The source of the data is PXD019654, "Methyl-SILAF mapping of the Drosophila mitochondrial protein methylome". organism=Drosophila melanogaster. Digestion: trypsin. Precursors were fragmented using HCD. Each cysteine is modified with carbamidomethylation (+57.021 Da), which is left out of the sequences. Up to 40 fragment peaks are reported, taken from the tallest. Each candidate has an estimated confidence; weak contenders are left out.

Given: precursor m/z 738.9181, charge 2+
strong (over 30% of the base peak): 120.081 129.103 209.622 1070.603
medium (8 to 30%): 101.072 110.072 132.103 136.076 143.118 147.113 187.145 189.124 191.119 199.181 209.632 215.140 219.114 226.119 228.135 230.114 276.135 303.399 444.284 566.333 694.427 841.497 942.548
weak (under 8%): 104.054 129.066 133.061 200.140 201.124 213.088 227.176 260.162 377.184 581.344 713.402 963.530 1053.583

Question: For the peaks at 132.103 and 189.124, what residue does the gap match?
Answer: The peaks are 57.021 apart, matching glycine (G) with residue mass 57.021.

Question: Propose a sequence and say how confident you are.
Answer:
1. KPLNQIFTQFAGL (99%)

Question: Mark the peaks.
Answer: 101.072 is Imm-Q, 120.081 is Imm-F, 132.103 is y1+, 189.124 is y2+, 260.162 is y3+, 276.135 is int FAG, 377.184 is int FTQ, 566.333 is int PLNQI, 581.344 is b5+, 694.427 is b6+, 713.402 is int PLNQIF, 841.497 is b7+, 942.548 is b8+, 1053.583 is b9-NH3+, 1070.603 is b9+